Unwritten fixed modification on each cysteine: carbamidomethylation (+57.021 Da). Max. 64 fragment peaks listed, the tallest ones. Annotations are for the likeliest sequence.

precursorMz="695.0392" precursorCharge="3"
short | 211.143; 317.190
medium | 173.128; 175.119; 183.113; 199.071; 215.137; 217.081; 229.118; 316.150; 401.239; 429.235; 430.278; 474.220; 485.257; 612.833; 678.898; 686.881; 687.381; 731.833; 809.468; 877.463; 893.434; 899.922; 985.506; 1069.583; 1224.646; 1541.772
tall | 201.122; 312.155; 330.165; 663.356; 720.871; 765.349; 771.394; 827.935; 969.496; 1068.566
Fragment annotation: y1 +R (175.119), y3 +AA (317.190), y4 +L (430.278), y6 +HK[GG] (809.468), y7 +C (969.496), y7^2 (485.257), y8 +V (1068.566), y10 +GV (1224.646), y10^2 (612.833), y11^2 +T (663.356), y12^2 +D (720.871), y13 +T (1541.772), y13^2 (771.394), y14^2 +I (827.935), y15^2 +V (877.463), y17^2 +SE (985.506), b2 +LS (201.122), b3 +E (330.165), b4 +V (429.235), b2-H2O (183.113), b3-H2O (312.155), a2 (173.128), a4 (401.239), int(SE-H2O) (199.071), int(IT) (215.137), int(SE) (217.081), int(EV) (229.118), int(SEV) (316.150)
Proposed sequence: LSEVITDTGVVCHK[GG]LAAR
Match confidence: 99%
Could also be: n/a
Modifications: a diglycine remnant of ubiquitin on K14
Elemental formula: C88H151N27O29S
Monoisotopic mass: 2082.0892 Da
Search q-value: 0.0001
Protein: Ras GTPase-activating protein 3 (Rasa3, Q60790)
Location: 133-150
Protein's organism: Mus musculus
Measured neutral mass: 2082.096 Da
Order not shown by the fragments: G9-V10, H13-K14

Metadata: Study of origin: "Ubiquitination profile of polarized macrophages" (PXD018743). Species sampled: Mus musculus. Conditions of this sample: material: macrophages; treatment: lipopolysaccharide; extract: K-ε-GG ubiquitin remnant peptide enrichment. Protease: trypsin. Spectra from Q Exactive, fragmentation method HCD.